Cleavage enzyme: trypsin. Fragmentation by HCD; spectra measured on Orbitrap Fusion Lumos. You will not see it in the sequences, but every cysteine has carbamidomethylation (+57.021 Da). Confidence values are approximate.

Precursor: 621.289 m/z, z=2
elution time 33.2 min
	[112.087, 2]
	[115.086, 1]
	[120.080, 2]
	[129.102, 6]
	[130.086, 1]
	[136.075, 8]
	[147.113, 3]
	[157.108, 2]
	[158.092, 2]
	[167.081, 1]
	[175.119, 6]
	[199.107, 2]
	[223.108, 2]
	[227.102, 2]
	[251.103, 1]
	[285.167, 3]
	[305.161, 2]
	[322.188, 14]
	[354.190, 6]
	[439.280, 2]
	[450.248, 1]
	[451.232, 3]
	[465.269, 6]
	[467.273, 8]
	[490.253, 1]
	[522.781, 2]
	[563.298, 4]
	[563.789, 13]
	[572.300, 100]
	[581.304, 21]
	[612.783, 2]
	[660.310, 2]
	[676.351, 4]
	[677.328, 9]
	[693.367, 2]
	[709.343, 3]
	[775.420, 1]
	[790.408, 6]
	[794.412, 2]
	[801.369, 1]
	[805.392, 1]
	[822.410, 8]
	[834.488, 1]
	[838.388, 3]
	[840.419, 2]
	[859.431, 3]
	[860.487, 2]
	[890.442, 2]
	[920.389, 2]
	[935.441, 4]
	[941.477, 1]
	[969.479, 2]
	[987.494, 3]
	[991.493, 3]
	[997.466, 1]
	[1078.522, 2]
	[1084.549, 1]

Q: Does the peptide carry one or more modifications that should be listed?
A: Yes - phosphorylation on S3.

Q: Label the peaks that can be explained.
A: y1+ = 175.119 | y2+ = 322.188 | y3+ = 451.232 | y5+ = 677.328 | y6+ = 790.408 | b2+ = 285.167 | b7+ = 920.389 | y1-H2O+ = 157.108 | y1-NH3+ = 158.092 | y2-NH3+ = 305.161 | y5-NH3+ = 660.310 | y7-H3PO4+ = 859.431 | y8-H3PO4+ = 987.494 | b3-H3PO4+ = 354.190 | b4-H3PO4+ = 467.273 | b6-H3PO4+ = 693.367 | b7-H3PO4+ = 822.410 | b8-H3PO4+ = 969.479 | parent-H3PO4++ = 572.300 | parent-NH3++ = 612.783 | internal PE-CO = 199.107 | internal PE = 227.102 | immonium R-NH3 = 112.087 | immonium F = 120.080

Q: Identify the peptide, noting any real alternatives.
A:
1. RQS(ph)IPEEFR 99%
Probably co-isolated: YSTDVSVDEVK/2 at m/z 621.30, with y1+ = 147.113 | b2+ = 251.103 | y4+ = 490.253 | y6+ = 676.351 | y7+ = 775.420 | y8+ = 890.442 | y9+ = 991.493 | y10+ = 1078.522